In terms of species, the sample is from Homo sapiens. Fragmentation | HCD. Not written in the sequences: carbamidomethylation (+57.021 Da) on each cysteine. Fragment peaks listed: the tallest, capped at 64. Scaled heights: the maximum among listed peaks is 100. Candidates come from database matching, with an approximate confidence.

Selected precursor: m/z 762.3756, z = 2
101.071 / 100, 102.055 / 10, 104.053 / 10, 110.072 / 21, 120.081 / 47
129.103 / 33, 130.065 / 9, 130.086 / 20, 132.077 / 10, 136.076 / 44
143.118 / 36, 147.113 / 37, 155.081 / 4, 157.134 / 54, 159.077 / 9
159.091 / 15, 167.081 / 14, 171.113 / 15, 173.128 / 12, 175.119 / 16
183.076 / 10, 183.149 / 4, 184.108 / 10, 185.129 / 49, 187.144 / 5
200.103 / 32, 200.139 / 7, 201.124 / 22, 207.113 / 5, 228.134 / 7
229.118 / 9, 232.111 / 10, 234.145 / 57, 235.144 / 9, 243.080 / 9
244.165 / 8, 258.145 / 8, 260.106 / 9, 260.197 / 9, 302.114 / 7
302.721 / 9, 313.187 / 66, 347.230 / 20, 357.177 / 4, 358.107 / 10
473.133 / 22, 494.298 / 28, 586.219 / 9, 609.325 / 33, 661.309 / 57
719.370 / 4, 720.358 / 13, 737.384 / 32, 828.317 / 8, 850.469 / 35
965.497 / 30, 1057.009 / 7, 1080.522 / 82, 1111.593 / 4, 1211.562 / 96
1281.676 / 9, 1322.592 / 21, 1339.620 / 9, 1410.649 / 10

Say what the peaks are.
147.11 is y1 +K | 234.15 is y2 +S | 347.23 is y3 +L | 494.30 is y4 +F | 609.33 is y5 +D | 737.38 is y6 +Q | 850.47 is y7 +L | 965.50 is y8 +D | 1080.52 is y9 +D | 1211.56 is y10 +M | 1339.62 is y11 +Q | 1410.65 is y12 +A | 185.13 is b2 +LA | 313.19 is b3 +Q | 129.10 is y1-H2O | 130.09 is y1-NH3 | 719.37 is y6-H2O | 720.36 is y6-NH3 | 1322.59 is y11-NH3 | 661.31 is y11-H2O²⁺ | 157.13 is a2 | 173.13 is internal-LS-CO | 200.10 is internal-AQ | 201.12 is internal-LS | 229.12 is internal-DL | 232.11 is internal-QM-CO | 260.11 is internal-QM | 357.18 is internal-DLQ | 101.07 is Imm-Q | 104.05 is Imm-M | 120.08 is Imm-F

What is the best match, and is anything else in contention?
LAQMDDLQDFLSK - very high

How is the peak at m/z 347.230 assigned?
Peak at m/z 347.230, assigned y3: the last 3 residues (LSK), charge 1+.